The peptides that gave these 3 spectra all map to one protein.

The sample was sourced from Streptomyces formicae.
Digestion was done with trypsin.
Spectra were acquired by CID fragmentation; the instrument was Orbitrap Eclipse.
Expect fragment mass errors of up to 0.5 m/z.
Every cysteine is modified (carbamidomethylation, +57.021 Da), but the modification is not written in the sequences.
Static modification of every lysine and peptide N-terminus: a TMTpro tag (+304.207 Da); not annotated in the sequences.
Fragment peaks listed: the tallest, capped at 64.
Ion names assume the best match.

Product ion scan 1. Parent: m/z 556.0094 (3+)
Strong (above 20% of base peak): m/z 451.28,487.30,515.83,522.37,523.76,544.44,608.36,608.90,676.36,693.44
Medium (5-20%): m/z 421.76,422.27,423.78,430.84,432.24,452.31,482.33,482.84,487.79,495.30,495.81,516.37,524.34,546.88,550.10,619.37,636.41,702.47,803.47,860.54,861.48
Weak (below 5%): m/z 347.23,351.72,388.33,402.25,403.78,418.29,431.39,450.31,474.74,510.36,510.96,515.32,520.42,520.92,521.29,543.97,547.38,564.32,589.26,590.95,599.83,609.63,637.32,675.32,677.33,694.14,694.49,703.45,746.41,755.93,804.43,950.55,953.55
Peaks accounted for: 451.28 [y1 +K]; 522.37 [y2 +A]; 636.41 [y3 +N]; 693.44 [y4 +G]; 403.78 [y5^2 +L]; 432.24 [y6^2 +G]; 482.84 [y7^2 +T]; 702.47 [b4]; 803.47 [b5 +T]; 860.54 [b6 +G]; 430.84 [b6^2]; 487.30 [b7^2 +L]; 515.83 [b8^2 +G]; 608.36 [b10^2 +NA]; 619.37 [y3-NH3]; 676.36 [y4-NH3]; 421.76 [b6-H2O^2]; 550.10 [parent-H2O^3]; 452.31 [y1+i]; 637.32 [y3+i]; 677.33 [y4-NH3+i]; 703.45 [b4+i]; 804.43 [b5+i]; 861.48 [b6+i]
Possible peptides: {"VNALTGLGNAK": "99%"}

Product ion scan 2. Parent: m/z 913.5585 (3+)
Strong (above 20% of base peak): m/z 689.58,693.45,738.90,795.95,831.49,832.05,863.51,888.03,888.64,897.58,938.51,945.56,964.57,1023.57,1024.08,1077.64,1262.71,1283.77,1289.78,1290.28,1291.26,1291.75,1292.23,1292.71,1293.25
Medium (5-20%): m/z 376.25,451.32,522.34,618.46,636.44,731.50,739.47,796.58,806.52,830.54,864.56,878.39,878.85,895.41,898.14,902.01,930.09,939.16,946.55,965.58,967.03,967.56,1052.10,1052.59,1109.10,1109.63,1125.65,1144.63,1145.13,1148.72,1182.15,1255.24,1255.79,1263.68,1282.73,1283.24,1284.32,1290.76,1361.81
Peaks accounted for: 451.32 [y1 +K]; 522.34 [y2 +A]; 636.44 [y3 +N]; 693.45 [y4 +G]; 806.52 [y5 +L]; 863.51 [y6 +G]; 964.57 [y7 +T]; 1077.64 [y8 +L]; 1148.72 [y9 +A]; 1262.71 [y10 +N]; 1361.81 [y11 +V]; 897.58 [y12^2 +K]; 1125.65 [y16^2]; 1182.15 [y17^2 +I]; 376.25 [b1 +A]; 731.50 [b4 +IEI]; 830.54 [b5 +V]; 945.56 [b6 +D]; 689.58 [b7^2 +K]; 738.90 [b8^2 +V]; 795.95 [b9^2 +N]; 831.49 [b10^2 +A]; 888.03 [b11^2 +L]; 938.51 [b12^2 +T]; 967.03 [b13^2 +G]; 1023.57 [b14^2 +L]; 1109.10 [b16^2 +GN]; 1144.63 [b17^2 +A]; 618.46 [b3 or y3-H2O]; 1052.10 [b15^2 or y15-H2O^2]; 864.56 [y6+i]; 965.58 [y7+i]; 1263.68 [y10+i]
Possible peptides: {"AIEIVDKVNALTGLGNAK": "99%"}

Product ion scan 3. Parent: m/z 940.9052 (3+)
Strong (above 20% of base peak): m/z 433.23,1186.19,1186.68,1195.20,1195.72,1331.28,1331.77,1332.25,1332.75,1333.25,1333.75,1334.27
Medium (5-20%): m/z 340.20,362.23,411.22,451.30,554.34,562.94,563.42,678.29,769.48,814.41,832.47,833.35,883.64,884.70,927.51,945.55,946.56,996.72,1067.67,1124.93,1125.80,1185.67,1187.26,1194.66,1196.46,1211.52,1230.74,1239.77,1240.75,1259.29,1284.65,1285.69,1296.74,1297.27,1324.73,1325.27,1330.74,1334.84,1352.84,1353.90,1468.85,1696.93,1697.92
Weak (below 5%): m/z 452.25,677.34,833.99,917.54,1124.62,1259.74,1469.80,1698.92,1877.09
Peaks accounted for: 451.30 [y1 +K]; 883.64 [y2 +K]; 996.72 [y3 +L]; 1124.93 [y4 +Q]; 562.94 [y4^2]; 1239.77 [y5 +D]; 1352.84 [y6 +L]; 833.99 [y9^2 +EAL]; 1195.20 [y17^2]; 362.23 [b1 +G]; 433.23 [b2 +A]; 832.47 [b7]; 945.55 [b8 +L]; 1284.65 [b11 +PLE]; 678.29 [b12^2 +A]; 1468.85 [b13 +L]; 1696.93 [b15 +LD]; 1186.19 [b18^2 +QLK]; 814.41 [b7-H2O]; 927.51 [b8-H2O]; 917.54 [a8]; 452.25 [y1+i]; 833.35 [b7+i]; 884.70 [y2+i]; 1240.75 [y5+i]; 1285.69 [b11+i]; 1353.90 [y6+i]; 1469.80 [b13+i]; 1697.92 [b15+i]
Possible peptides: {"GAPGTGSLPLEALLDQLKK": "99%"}

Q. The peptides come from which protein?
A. Hydroxypyruvate isomerase (KY5_6539c, A0A291QJ56).

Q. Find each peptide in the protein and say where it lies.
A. AIEIVDKVNALTGLGNAK (173-190), VNALTGLGNAK (180-190), GAPGTGSLPLEALLDQLKK (228-246).

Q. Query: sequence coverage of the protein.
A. 13% of the sequence (37 out of 279 residues).